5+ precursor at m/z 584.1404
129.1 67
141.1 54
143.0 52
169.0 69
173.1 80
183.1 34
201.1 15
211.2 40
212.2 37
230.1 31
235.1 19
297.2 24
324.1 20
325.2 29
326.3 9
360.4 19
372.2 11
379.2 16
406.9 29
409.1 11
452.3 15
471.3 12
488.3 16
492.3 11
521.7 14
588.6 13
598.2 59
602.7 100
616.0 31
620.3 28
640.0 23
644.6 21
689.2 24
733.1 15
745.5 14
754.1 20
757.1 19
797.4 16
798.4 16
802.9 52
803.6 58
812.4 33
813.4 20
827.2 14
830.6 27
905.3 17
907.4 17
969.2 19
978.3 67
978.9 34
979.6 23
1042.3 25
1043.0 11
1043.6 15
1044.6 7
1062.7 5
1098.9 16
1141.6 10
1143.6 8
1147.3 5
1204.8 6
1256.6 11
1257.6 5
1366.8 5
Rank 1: AASIPAPLIKPVVFAGKDVTEPVKGFHK (99%)
Modified residues: none
Formula: C138H222N34O35
Calculated mass: 2915.6637 Da
Precursor error: +0.7 ppm
Intensity explained: 37%
Bonds covered: 12 of 27
Observed mass: 2915.666 Da
Marked peaks:
129.1 67 y1-H2O
141.1 54 none
143.0 52 b2
169.0 69 none
173.1 80 none
183.1 34 none
201.1 15 none
211.2 40 none
212.2 37 none
230.1 31 b3
235.1 19 none
297.2 24 none
324.1 20 none
325.2 29 b4-H2O
326.3 9 none
360.4 19 none
372.2 11 none
379.2 16 none
406.9 29 y7 2+
409.1 11 none
452.3 15 none
471.3 12 y8 2+
488.3 16 y4
492.3 11 none
521.7 14 none
588.6 13 none
598.2 59 y5-H2O
602.7 100 none
616.0 31 none
620.3 28 none
640.0 23 none
644.6 21 none
689.2 24 none
733.1 15 none
745.5 14 none
754.1 20 none
757.1 19 y14 2+
797.4 16 none
798.4 16 none
802.9 52 y22 3+
803.6 58 none
812.4 33 y7
813.4 20 y7 isotope
827.2 14 none
830.6 27 y15 2+
905.3 17 none
907.4 17 none
969.2 19 none
978.3 67 y18 2+
978.9 34 none
979.6 23 b20-H2O 2+
1042.3 25 y19 2+ or y9
1043.0 11 none
1043.6 15 none
1044.6 7 none
1062.7 5 none
1098.9 16 y20 2+
1141.6 10 y10
1143.6 8 none
1147.3 5 none
1204.8 6 none
1256.6 11 y11
1257.6 5 none
1366.8 5 y12-H2O

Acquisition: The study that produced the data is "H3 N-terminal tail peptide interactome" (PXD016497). The origin of the sample is Xenopus laevis. The sample: material: egg extract; extract: biotinylated H3.3 N-terminal tail peptide pull-down, streptavidin beads. The enzyme used for digestion was trypsin. Spectra were recorded on Orbitrap Fusion using HCD fragmentation. MS2 resolution: low (0.5 m/z tolerance).